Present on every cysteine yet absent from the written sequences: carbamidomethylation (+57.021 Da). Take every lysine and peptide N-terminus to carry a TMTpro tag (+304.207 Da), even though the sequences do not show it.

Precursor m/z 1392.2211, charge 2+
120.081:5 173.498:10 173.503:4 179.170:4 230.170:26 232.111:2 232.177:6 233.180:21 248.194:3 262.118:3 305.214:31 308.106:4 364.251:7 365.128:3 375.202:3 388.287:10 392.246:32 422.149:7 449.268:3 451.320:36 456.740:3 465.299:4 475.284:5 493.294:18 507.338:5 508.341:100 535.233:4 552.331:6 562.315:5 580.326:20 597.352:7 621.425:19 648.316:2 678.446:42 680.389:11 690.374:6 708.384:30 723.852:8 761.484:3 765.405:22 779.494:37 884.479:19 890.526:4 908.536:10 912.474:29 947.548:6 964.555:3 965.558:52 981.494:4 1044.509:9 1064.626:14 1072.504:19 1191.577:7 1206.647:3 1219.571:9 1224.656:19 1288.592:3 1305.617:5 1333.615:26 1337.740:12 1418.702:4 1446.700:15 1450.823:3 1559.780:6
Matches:
#1 STSQGFCFNILCVGETGIGK (99%)
Precursor mass error: -0.1 ppm | Cleavages seen: 19 of 19 | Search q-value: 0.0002 | From protein: Septin-11 (Septin11, B3GNI6)
Explained peaks:
120.081 F immonium
262.118 int(FN)
305.214 whole tag
308.106 int(FC)
364.251 a1
365.128 int(GFC)
375.202 int(FNI)
392.246 b1
422.149 int(CFN)
451.320 y1
465.299 a2
475.284 b2-H2O
493.294 b2
508.341 y2
535.233 int(CFNI)
552.331 a3
562.315 b3-H2O
580.326 b3
621.425 y3
678.446 y4
680.389 a4
690.374 b4-H2O
708.384 b4
761.484 y5-H2O
765.405 b5
779.494 y5
884.479 a6
890.526 y6-H2O
908.536 y6
912.474 b6
947.548 y7-H2O
965.558 y7
1044.509 a7
1064.626 y8
1072.504 b7
1191.577 a8
1206.647 y9-H2O
1219.571 b8
1224.656 y9
1305.617 a9
1333.615 b9
1337.740 y10
1418.702 a10
1446.700 b10
1450.823 y11
1559.780 b11

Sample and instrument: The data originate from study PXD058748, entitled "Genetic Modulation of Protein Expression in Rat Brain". Species: Rattus norvegicus. Experimental condition: material: whole brain. Digest: trypsin. Peptides were fragmented with HCD and the spectra were recorded on Orbitrap Fusion.